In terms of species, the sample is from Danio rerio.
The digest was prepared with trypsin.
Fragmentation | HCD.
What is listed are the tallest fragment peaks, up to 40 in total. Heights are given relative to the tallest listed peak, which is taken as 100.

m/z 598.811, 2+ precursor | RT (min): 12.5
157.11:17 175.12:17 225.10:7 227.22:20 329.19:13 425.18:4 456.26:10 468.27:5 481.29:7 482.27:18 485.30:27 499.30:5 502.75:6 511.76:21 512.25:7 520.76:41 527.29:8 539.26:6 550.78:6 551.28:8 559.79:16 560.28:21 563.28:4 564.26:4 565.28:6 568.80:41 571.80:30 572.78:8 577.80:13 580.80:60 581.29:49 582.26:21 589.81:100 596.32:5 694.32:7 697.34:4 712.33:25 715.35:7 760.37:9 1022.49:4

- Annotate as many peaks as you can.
  - y1-H2O, 157.11
- y1, 175.12
- y3, 329.19
- y4-NH3, 468.27
- b4, 482.27
- y4, 485.30
- b9-H2O++, 502.75
- b9++, 511.76
- y9-NH3++, 512.25
- y9++, 520.76
- parent-H2O++, 589.81
- b6-H2O, 694.32
- y6-H2O, 697.34
- b6, 712.33
- y6, 715.35
- b9, 1022.49

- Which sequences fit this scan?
  1. RPIDDDRGPR (confidence 99%)

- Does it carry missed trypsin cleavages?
  Missed sites: 1, after R7.